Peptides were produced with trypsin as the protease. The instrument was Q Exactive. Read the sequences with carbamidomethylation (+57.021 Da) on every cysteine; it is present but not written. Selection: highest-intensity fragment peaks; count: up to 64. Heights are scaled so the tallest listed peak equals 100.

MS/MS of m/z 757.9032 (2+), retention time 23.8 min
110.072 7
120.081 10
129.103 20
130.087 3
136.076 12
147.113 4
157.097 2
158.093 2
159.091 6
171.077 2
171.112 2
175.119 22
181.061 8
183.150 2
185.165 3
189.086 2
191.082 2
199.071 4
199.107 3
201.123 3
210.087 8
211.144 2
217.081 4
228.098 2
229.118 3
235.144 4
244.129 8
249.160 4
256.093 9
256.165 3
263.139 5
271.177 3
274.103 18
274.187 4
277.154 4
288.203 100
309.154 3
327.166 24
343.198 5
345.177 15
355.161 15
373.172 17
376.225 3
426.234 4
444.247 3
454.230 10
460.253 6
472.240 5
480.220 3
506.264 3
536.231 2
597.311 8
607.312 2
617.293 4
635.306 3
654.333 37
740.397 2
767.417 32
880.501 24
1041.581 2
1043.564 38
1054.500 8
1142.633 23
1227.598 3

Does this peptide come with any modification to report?
No modification to report.

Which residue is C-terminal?
Arginine (R).

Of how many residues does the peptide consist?
Residues: 14.

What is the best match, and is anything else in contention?
ESGVVYLLGHGDIR, 99%

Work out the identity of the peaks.
175.12 (y1), 288.20 (y2), 460.25 (y4), 597.31 (y5), 654.33 (y6), 767.42 (y7), 880.50 (y8), 1043.56 (y9), 1142.63 (y10), 217.08 (b2), 274.10 (b3), 373.17 (b4), 472.24 (b5), 635.31 (b6), 1227.60 (b12), 158.09 (y1-NH3), 271.18 (y2-NH3), 199.07 (b2-H2O), 256.09 (b3-H2O), 355.16 (b4-H2O), 454.23 (b5-H2O), 617.29 (b6-H2O), 189.09 (a2), 345.18 (a4), 444.25 (a5), 607.31 (a6), 129.10 (int(GV-CO)), 157.10 (int(GV)), 171.11 (int(LG)), 201.12 (int(DI-CO)), 229.12 (int(DI)), 235.14 (int(VY-CO)), 244.13 (int(SGV)), 249.16 (int(YL-CO)), 256.17 (int(GVV)), 263.14 (int(VY)), 277.15 (int(YL)), 343.20 (int(SGVV)), 376.23 (int(VYL)), 110.07 (imm(H)), 136.08 (imm(Y))